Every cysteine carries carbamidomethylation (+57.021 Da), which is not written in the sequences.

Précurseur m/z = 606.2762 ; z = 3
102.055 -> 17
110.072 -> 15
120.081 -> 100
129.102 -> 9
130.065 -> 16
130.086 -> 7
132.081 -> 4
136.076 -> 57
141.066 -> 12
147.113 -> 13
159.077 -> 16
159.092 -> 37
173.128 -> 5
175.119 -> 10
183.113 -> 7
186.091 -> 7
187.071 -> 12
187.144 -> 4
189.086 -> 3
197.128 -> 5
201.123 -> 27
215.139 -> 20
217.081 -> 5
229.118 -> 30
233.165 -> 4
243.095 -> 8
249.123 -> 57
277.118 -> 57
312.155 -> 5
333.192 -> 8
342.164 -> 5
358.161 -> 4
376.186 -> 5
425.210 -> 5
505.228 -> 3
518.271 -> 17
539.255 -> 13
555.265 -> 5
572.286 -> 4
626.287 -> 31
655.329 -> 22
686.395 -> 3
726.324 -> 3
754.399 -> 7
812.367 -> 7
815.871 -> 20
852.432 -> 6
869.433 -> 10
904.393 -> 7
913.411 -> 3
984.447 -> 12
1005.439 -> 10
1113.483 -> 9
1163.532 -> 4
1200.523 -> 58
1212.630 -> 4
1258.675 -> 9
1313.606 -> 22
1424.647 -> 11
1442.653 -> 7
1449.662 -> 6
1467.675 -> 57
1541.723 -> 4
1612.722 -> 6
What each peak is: {"102.06": "imm. E", "136.08": "imm. Y", "159.08": "a2", "159.09": "imm. W", "175.12": "y1", "187.07": "b2", "425.21": "y3", "539.26": "y4", "555.27": "int. PRWD", "626.29": "y5", "812.37": "y6", "815.87": "y12^2", "904.39": "b7", "913.41": "y7", "1005.44": "b8", "1449.66": "y11-18", "1467.68": "y11", "1612.72": "y12-18"}
Peptide: GEYPRWDTWSNSYR (prob. 90%)
Molecular formula: C82H109N23O25
Monoisotopic mass: 1815.7965 Da
Precursor mass error: +5.6 ppm
Intensity explained: 33%
Organism: Danio rerio
Order taken from the database: G1-E2, P4-D7, S12-Y13

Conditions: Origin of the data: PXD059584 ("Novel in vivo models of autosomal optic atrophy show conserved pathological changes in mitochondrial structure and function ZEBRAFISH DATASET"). Sample source (organism): Danio rerio. Sample conditions: material: larval heads. Digestion was done with trypsin. Instrument of acquisition: Q Exactive. The peak lists were processed by MaxQuant, which moves fragments of known charge to their 1+ m/z.